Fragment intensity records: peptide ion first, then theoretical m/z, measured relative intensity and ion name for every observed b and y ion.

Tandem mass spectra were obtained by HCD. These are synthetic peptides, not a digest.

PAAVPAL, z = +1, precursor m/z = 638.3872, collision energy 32
169.0972[340] b2;
203.1390[30] y2;
240.1343[999] b3;
300.1918[569] y3;
339.2027[430] b4;
399.2602[40] y4;
436.2554[40] b5;
507.2926[20] b6

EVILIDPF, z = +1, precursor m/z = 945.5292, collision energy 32
166.0863[10] y1;
229.1183[509] b2;
263.1390[400] y2;
342.2024[999] b3;
378.1660[130] y3;
455.2864[480] b4;
568.3705[30] b5;
683.3974[10] b6

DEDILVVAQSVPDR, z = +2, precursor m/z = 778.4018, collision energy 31
175.1190[290] y1;
245.0768[170] b2;
360.1038[879] b3;
387.1987[739] y3;
473.1878[529] b4;
486.2671[190] y4;
573.2991[250] y5;
586.2719[360] b5;
685.3403[330] b6;
701.3577[300] y6;
772.3948[759] y7;
784.4087[110] b7;
855.4458[90] b8;
871.4632[999] y8;
970.5316[679] y9;
1083.6157[559] y10

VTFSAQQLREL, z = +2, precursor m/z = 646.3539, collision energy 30
132.1019[50] y1;
201.1234[509] b2;
261.1445[30] y2;
348.1918[20] b3;
393.7271[40] y6^2;
417.2456[370] y3;
429.2456[30] y7^2;
435.2238[70] b4;
472.7616[20] y8^2;
506.2609[30] b5;
516.2853[10] b9^2;
530.3297[340] y4;
546.2958[180] y9^2;
580.8066[20] b10^2;
596.8196[30] y10^2;
634.3195[20] b6;
658.3882[430] y5;
762.3781[30] b7;
786.4468[619] y6;
857.4839[619] y7;
875.4622[10] b8;
944.5160[999] y8;
1031.5632[50] b9;
1091.5844[829] y9;
1160.6058[20] b10;
1192.6321[180] y10

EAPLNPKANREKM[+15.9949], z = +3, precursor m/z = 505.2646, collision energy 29
166.0532[53] y1;
201.0870[88] b2;
382.6896[18] y6^2;
446.7371[35] y7^2;
495.2635[666] y8^2;
552.2849[473] y9^2;
608.8270[298] y10^2;
657.3533[999] y11^2;
674.8702[18] b12^2;
692.8719[53] y12^2;
764.3719[70] y6;
989.5197[70] y8

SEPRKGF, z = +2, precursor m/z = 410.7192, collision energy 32
166.0863[100] y1;
217.0819[140] b2;
223.1077[30] y2;
302.6819[300] y5^2;
351.2027[40] y3;
507.3038[30] y4;
598.3307[20] b5;
604.3566[999] y5;
733.3992[10] y6

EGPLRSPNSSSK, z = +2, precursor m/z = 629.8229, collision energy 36
147.1128[589] y1;
234.1448[999] y2;
321.1768[300] y3;
408.2089[160] y4;
469.7382[60] b9^2;
536.7909[200] y10^2;
553.3093[190] b5;
556.7702[80] b11^2;
565.3016[689] y11^2;
619.3046[200] y6;
640.3413[80] b6;
706.3366[90] y7;
851.4370[340] b8;
862.4377[70] y8;
938.4690[340] b9;
1025.5011[360] b10;
1112.5331[200] b11

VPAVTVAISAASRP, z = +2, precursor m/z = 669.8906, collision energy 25
116.0706[110] y1;
197.1284[200] b2;
268.1656[619] b3;
272.1717[30] y2;
351.2007[70] y7^2;
359.2037[70] y3;
367.2340[470] b4;
430.2408[130] y4;
468.2816[320] b5;
501.2780[490] y5;
567.3501[220] b6;
588.3100[719] y6;
612.3589[480] b13^2;
620.3564[959] y13^2;
638.3872[250] b7;
701.3940[490] y7;
751.4713[200] b8;
772.4312[799] y8;
838.5033[180] b9;
871.4996[350] y9;
909.5404[40] b10;
972.5472[999] y10;
1071.6157[230] y11;
1142.6528[300] y12;
1223.7107[40] b13;
1239.7056[40] y13

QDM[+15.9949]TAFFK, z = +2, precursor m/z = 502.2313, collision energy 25
147.1128[659] y1;
244.0928[130] b2;
294.1812[999] y2;
380.6885[200] y6^2;
391.1282[50] b3;
438.2020[70] y7^2;
441.2496[959] y3;
512.2867[819] y4;
563.2130[30] b5;
613.3344[809] y5;
710.2814[30] b6;
760.3698[330] y6;
857.3498[40] b7;
875.3968[270] y7

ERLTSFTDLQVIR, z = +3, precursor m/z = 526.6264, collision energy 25
175.1190[150] y1;
258.1686[70] y4^2;
288.2030[240] y2;
314.7107[120] y5^2;
367.6952[50] b6^2;
372.2242[30] y6^2;
387.2714[589] y3;
399.2350[20] b3;
418.2191[130] b7^2;
422.7480[100] y7^2;
475.7325[220] b8^2;
496.2822[40] y8^2;
500.2827[130] b4;
515.3300[999] y4;
532.2745[90] b9^2;
587.3148[250] b5;
596.3038[50] b10^2;
628.4141[320] y5;
645.8381[40] b11^2;
702.3801[10] b12^2;
734.3832[460] b6;
743.4410[450] y6;
835.4308[120] b7;
844.4887[240] y7;
950.4578[669] b8;
991.5571[10] y8;
1063.5419[90] b9;
1191.6005[30] b10